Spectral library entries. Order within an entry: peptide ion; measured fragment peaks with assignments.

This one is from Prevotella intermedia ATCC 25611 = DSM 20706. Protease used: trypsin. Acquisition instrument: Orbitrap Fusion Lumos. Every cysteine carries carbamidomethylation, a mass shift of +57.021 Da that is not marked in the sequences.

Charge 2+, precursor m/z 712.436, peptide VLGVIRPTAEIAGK
102.055 <9.0> = imm. E
110.071 <18.0>
120.081 <10.0>
129.102 <80.2> = y1-H2O
130.086 <26.1> = y1-NH3
136.076 <55.4>
147.113 <45.8> = y1
173.128 <12.5>
175.119 <13.3>
185.165 <34.3> = a2
186.124 <14.3> = y2-H2O
201.123 <18.3>
204.134 <69.3> = y2
213.160 <19.6> = b2
225.098 <9.2>
226.119 <9.2>
229.118 <9.7>
262.140 <10.3>
266.161 <10.0>
270.181 <16.8> = b3
275.172 <55.3> = y3
327.130 <16.6>
355.173 <17.1>
388.256 <18.9> = y4
499.294 <17.9>
518.812 <9.1> = b10^2+
589.331 <12.0>
606.360 <11.8> = y12^2+
612.383 <21.4>
628.332 <15.9>
638.436 <12.7> = b6
662.903 <21.2> = y13^2+
673.665 <23.9>
674.000 <33.2>
674.334 <11.6>
725.469 <13.0>
727.399 <30.0>
736.400 <8.8>
757.384 <9.5>
786.437 <8.7> = y8
790.396 <9.3>
823.432 <33.8>
824.457 <12.2>
841.488 <12.0>
890.460 <20.4>
924.481 <48.5>
937.547 <11.8>
1008.612 <9.6>
1010.494 <11.2>
1036.617 <100.0> = b10
1038.609 <9.4>
1053.521 <11.3>
1055.621 <11.2> = y10
1068.617 <12.4>
1069.615 <12.9>
1110.542 <26.7>
1121.703 <14.1> = a11
1149.702 <42.7> = b11
1192.741 <23.5> = a12
1211.713 <33.4> = y12
1220.738 <49.2> = b12
1224.588 <23.7>
1277.760 <23.4> = b13
1295.770 <14.0>
How sure: 99%

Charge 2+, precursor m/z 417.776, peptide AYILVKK
75.693 <8.3>
76.273 <7.0>
82.908 <6.3>
84.080 <16.7> = imm. K-NH3
86.096 <49.7> = imm. L/I
99.764 <6.5>
117.293 <7.2>
120.081 <12.1>
129.102 <77.5> = y1-H2O
130.086 <9.3> = y1-NH3
136.075 <100.0> = imm. Y
142.002 <9.0>
147.113 <20.6> = y1
178.241 <17.1>
188.090 <7.3>
207.113 <93.4> = a2
227.175 <31.2> = int. IL
228.170 <23.3> = int. VK
235.107 <37.2> = b2
239.030 <9.4>
249.158 <9.4>
257.197 <12.0> = y2-H2O
275.207 <51.0> = y2
277.943 <8.1>
279.178 <8.0>
299.263 <7.6>
299.642 <7.4>
300.727 <9.3> = y5^2+
325.342 <7.0>
338.102 <7.1>
348.191 <17.5> = b3
368.347 <7.9>
374.276 <24.9> = y3
487.360 <54.5> = y4
600.444 <54.6> = y5
739.911 <9.2>
763.498 <8.6>
How sure: 99%

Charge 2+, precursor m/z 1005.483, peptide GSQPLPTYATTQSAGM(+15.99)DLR
127.050 <4.5> = b2-H2O
136.075 <2.7> = imm. Y
171.113 <5.9> = int. PT-CO
175.119 <5.9> = y1
181.097 <5.9> = int. PT-H2O
183.149 <23.2> = int. PL-CO
198.087 <3.2> = int. SQ-H2O
199.107 <8.2> = int. PT
211.144 <9.5> = int. PL
216.098 <3.0> = int. SQ
229.129 <3.4>
255.109 <16.9> = b3-H2O
268.165 <3.2>
273.119 <15.9> = b3
288.203 <47.0> = y2
294.181 <2.4>
322.176 <3.5>
323.171 <10.4>
339.203 <4.6> = int. QPL
341.182 <7.9>
344.160 <7.2> = int. PTY-H2O
352.161 <5.7> = b4-H2O
362.171 <6.3> = int. PTY
370.172 <22.9> = b4
372.224 <2.7>
403.230 <3.5> = y3
433.208 <7.5> = int. PTYA
438.235 <2.5>
448.220 <3.4>
455.262 <4.8> = a5
465.246 <4.3> = b5-H2O
483.256 <5.6> = b5
516.246 <4.1>
534.256 <3.3> = int. PTYAT
543.289 <3.7> = y5-CH4SO
607.287 <5.1> = y5
614.325 <5.1> = y6-CH4SO
678.323 <5.5> = y6
701.358 <8.2> = y7-CH4SO
755.354 <3.8> = y14-H2O^2+
764.359 <13.2> = y14^2+
829.417 <4.7> = y8-CH4SO
893.414 <7.3> = y8
930.464 <9.4> = y9-CH4SO
994.461 <11.9> = y9
1031.511 <17.7> = y10-CH4SO
1095.509 <19.2> = y10
1102.547 <23.0> = y11-CH4SO
1166.545 <17.9> = y11
1176.514 <2.5>
1240.513 <2.7>
1265.611 <15.6> = y12-CH4SO
1329.609 <10.8> = y12
1366.657 <8.3> = y13-CH4SO
1419.685 <4.1>
1430.656 <6.8> = y13
1445.699 <6.3>
1463.710 <100.0> = y14-CH4SO
1509.697 <3.4> = y14-H2O
1527.708 <50.9> = y14
1576.792 <5.4> = y15-CH4SO
1640.787 <2.9> = y15
1673.846 <16.2> = y16-CH4SO
1737.843 <6.2> = y16
How sure: 99%

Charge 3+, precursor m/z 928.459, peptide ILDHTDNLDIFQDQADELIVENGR
110.071 <42.1> = imm. H
120.080 <89.8> = imm. F
129.102 <58.2>
136.075 <45.5>
147.113 <23.0>
169.133 <16.4>
171.113 <13.7>
175.119 <37.0> = y1
181.097 <14.7>
183.149 <32.9>
187.144 <18.1>
197.128 <19.3>
199.107 <14.6>
201.123 <22.5>
211.144 <43.2>
213.160 <14.8> = int. IV
215.139 <18.6>
226.118 <13.1>
232.141 <13.4> = y2
244.093 <23.5> = int. QD
245.077 <12.4> = int. DE
276.134 <28.4> = int. FQ
294.182 <13.1>
312.192 <17.1>
343.234 <13.0>
346.183 <24.3> = y3
365.218 <13.2>
383.229 <18.4>
391.161 <18.5> = int. FQD
456.293 <100.0>
475.226 <48.3> = y4
513.782 <18.3>
519.251 <12.8> = b9^2+
574.295 <73.1> = y5
680.338 <17.6>
687.379 <47.7> = y6
741.427 <20.4>
800.464 <37.3> = y7
809.378 <17.8> = b7
828.458 <18.5>
848.498 <13.4>
849.505 <13.6>
894.464 <23.9> = a8
910.448 <14.5>
911.490 <12.2> = y8-H2O
914.464 <18.6>
922.461 <17.9> = b8
978.469 <28.8>
1020.465 <15.2> = b9-NH3
1026.557 <78.1>
1037.491 <95.9> = b9
1042.484 <16.9>
1044.532 <63.7> = y9
1115.570 <52.2> = y10
1123.583 <12.4>
1130.605 <16.9>
1150.574 <66.8> = b10
1155.592 <12.8>
1226.599 <16.0> = y11-NH3
1244.635 <20.5>
1270.627 <32.9>
1297.646 <25.6> = b11
1358.651 <27.7> = y12
1383.711 <17.6>
How sure: 90%

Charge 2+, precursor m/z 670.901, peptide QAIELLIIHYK
101.071 <13.5> = a1
110.071 <39.3> = imm. H
120.080 <12.0>
129.102 <15.7> = y1-H2O
136.076 <8.6> = imm. Y
147.113 <16.4> = y1
154.097 <16.7>
155.081 <30.7>
172.108 <46.8> = a2
178.245 <10.8>
182.092 <50.8> = b2-H2O
183.076 <10.6> = b2-NH3
185.129 <7.9> = int. AI
200.103 <63.9> = b2
200.139 <33.9>
215.139 <20.6> = int. IE-CO
228.134 <13.0>
242.150 <9.2>
243.134 <44.3> = int. IE
251.150 <14.8> = int. IH
268.166 <31.5>
273.135 <11.8> = int. HY-CO
295.177 <12.0> = b3-H2O
296.161 <49.7> = b3-NH3
301.130 <26.8> = int. HY
310.176 <49.8> = y2
313.187 <38.4> = b3
319.140 <7.6>
340.261 <8.3> = int. LLI
356.219 <21.3> = int. IEL
364.234 <21.6> = int. IIH
414.213 <11.0> = int. IHY
422.170 <9.4>
424.220 <26.6> = b4-H2O
425.204 <49.4> = b4-NH3
442.231 <17.3> = b4
447.236 <100.0> = y3
454.267 <7.6>
469.303 <11.1> = int. IELL
477.318 <10.0> = int. LIIH
507.310 <15.8> = b9-H2O^2+
535.255 <8.4>
537.305 <17.5> = b5-H2O
538.290 <20.3> = b5-NH3
560.320 <64.4> = y4
582.388 <11.7>
590.403 <8.3>
640.381 <12.8>
650.388 <19.8> = b6-H2O
651.383 <8.4>
652.280 <8.9>
661.896 <56.3> = precursor-H2O^2+
673.404 <62.5> = y5
719.446 <10.4>
763.473 <30.5> = b7-H2O
783.372 <16.1>
786.489 <77.1> = y6
876.556 <26.6> = b8-H2O
899.572 <54.6> = y7
995.597 <11.7>
1010.600 <13.1> = y8-H2O
1028.614 <60.4> = y8
1141.700 <43.7> = y9
1212.737 <11.3> = y10
How sure: 99%